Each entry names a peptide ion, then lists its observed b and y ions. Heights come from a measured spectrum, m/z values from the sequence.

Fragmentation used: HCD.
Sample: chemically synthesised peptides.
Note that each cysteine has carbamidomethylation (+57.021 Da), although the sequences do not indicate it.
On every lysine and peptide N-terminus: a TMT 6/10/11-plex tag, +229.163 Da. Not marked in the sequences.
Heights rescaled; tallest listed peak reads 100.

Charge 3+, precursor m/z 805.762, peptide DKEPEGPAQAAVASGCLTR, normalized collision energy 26
(345.197, 13) b1; (416.252, 47) b3²⁺; (529.300, 60) b5²⁺;
(557.811, 27) b6²⁺; (606.337, 13) b7²⁺; (641.856, 40) b8²⁺;
(651.335, 7) y13²⁺; (679.846, 7) y14²⁺; (693.335, 20) y6;
(705.885, 87) b9²⁺; (741.404, 100) b10²⁺; (764.372, 47) y7;
(776.922, 93) b11²⁺; (792.894, 20) y16²⁺; (826.456, 80) b12²⁺;
(831.498, 7) b3; (861.975, 40) b13²⁺; (863.440, 33) y8;
(905.491, 13) b14²⁺; (934.477, 33) y9; (1005.515, 27) y10;
(1036.044, 13) y18²⁺; (1057.593, 7) b5; (1133.573, 13) y11;
(1358.685, 7) y14

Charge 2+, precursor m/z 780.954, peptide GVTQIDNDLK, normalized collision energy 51
(287.192, 100) b1; (376.276, 20) y1; (386.260, 50) b2;
(487.308, 28) b3; (489.360, 15) y2; (604.387, 2) y3;
(615.366, 17) b4; (718.430, 1) y4; (728.450, 1) b5;
(843.477, 3) b6

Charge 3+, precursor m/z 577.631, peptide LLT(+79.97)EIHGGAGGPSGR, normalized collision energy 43
(175.119, 28) y1; (232.140, 3) y2; (319.172, 2) y3;
(343.254, 34) b1; (416.225, 6) y4; (426.707, 30) y10²⁺;
(456.338, 18) b2; (473.247, 6) y5; (483.249, 1) y11²⁺;
(530.268, 18) y6; (601.305, 9) y7; (658.327, 28) y8;
(715.348, 100) y9; (766.395, 1) b4; (852.407, 13) y10;
(965.491, 2) y11

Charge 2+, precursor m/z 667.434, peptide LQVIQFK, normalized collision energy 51
(343.254, 84) b1; (376.276, 21) y1; (471.313, 100) b2;
(523.344, 12) y2; (570.381, 21) b3; (651.403, 4) y3;
(683.465, 4) b4; (764.487, 2) y4

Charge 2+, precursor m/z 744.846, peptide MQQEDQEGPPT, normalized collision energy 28
(217.118, 24) y2; (314.171, 100) y3; (361.211, 4) b1;
(371.193, 16) y4; (489.269, 6) b2; (500.235, 2) y5;
(617.328, 9) b3; (628.294, 1) y6; (746.370, 13) b4;
(861.397, 23) b5; (989.456, 18) b6; (1118.499, 40) b7;
(1175.520, 76) b8

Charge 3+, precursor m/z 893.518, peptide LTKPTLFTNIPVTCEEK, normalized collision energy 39
(343.254, 12) b1; (376.276, 31) y1; (397.699, 3) y4²⁺;
(401.284, 16) b3²⁺; (444.302, 6) b2; (448.223, 2) y5²⁺;
(449.810, 1) b4²⁺; (500.334, 19) b5²⁺; (505.318, 22) y2;
(546.284, 10) y7²⁺; (556.876, 35) b6²⁺; (630.410, 37) b7²⁺;
(634.361, 16) y3; (680.934, 37) b8²⁺; (737.955, 100) b9²⁺;
(794.392, 12) y4; (794.497, 10) b10²⁺; (801.560, 12) b3;
(895.439, 26) y5; (994.508, 7) y6; (999.660, 2) b5;
(1091.560, 53) y7; (1112.744, 4) b6; (1204.645, 2) y8;
(1259.813, 3) b7; (1360.860, 1) b8; (1474.903, 4) b9

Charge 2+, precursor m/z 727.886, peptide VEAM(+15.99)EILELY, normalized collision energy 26
(182.081, 9) y1; (295.165, 23) y2; (424.208, 2) y3;
(458.281, 1) b2; (529.318, 3) b3; (537.292, 2) y4;
(676.354, 7) b4; (805.396, 60) b5; (918.480, 100) b6;
(1031.564, 34) b7; (1160.607, 81) b8; (1273.691, 2) b9

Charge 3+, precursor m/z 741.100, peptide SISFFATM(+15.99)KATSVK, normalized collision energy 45
(317.202, 100) b1; (376.276, 63) y1; (430.286, 47) b2;
(475.344, 23) y2; (517.318, 71) b3; (546.363, 9) y6²⁺;
(562.376, 39) y3; (663.424, 27) y4; (664.387, 51) b4;
(734.461, 27) y5; (811.455, 40) b5; (882.492, 27) b6;
(923.513, 1) b13²⁺; (983.540, 14) b7; (1091.719, 3) y6;
(1339.802, 3) y8; (1846.018, 2) b13

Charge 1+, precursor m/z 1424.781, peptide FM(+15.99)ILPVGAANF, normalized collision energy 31
(377.239, 18) b1; (479.225, 3) y5; (524.274, 35) b2;
(637.358, 59) b3; (675.346, 33) y7; (750.442, 100) b4;
(788.430, 9) y8; (847.495, 8) b5; (946.563, 18) b6;
(1003.585, 9) b7; (1074.622, 12) b8; (1145.659, 5) b9;
(1259.702, 5) b10

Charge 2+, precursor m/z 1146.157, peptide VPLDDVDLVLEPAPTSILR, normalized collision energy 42
(175.119, 29) y1; (288.203, 6) y2; (329.239, 100) b1;
(401.287, 4) y3; (426.291, 5) b2; (488.319, 5) y4;
(654.402, 9) b4; (686.420, 7) y6; (757.457, 2) y7;
(769.429, 10) b5; (854.509, 41) y8; (868.498, 2) b6;
(983.552, 15) y9; (1096.609, 11) b8; (1195.704, 6) y11;
(1308.789, 13) y12; (1423.816, 2) y13; (1522.884, 3) y14;
(1637.911, 1) y15